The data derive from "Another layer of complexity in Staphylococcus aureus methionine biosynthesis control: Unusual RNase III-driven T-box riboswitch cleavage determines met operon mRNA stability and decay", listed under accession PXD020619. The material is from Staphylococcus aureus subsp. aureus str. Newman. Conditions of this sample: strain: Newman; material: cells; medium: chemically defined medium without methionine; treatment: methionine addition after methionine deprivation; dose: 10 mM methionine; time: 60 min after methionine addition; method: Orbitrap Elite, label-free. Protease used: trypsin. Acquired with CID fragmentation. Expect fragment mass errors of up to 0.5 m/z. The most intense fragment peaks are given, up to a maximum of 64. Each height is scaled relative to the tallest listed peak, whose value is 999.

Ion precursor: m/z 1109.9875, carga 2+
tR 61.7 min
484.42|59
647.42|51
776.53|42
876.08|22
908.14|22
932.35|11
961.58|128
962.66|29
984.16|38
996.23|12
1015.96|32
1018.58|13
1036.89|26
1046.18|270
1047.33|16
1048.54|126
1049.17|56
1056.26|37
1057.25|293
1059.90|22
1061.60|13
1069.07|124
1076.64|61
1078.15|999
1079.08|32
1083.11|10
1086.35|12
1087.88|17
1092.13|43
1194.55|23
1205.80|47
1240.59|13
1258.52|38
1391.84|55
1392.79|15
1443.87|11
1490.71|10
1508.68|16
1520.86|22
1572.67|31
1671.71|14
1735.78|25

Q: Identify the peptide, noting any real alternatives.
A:
1) TSSEM[+15.9949]M[+15.9949]EWEDGKEYPVIR: confident, 99%

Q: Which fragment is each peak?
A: y8 961.58, y9 1076.64, y4 484.42, y11 1391.84, y5 647.42, y10 1205.80, y6 776.53, b10 1258.52, y16++ 1015.96, b13 1572.67, y8 13C 962.66, b14 1735.78, y12 1520.86, y11 13C 1392.79, b10-H2O 1240.59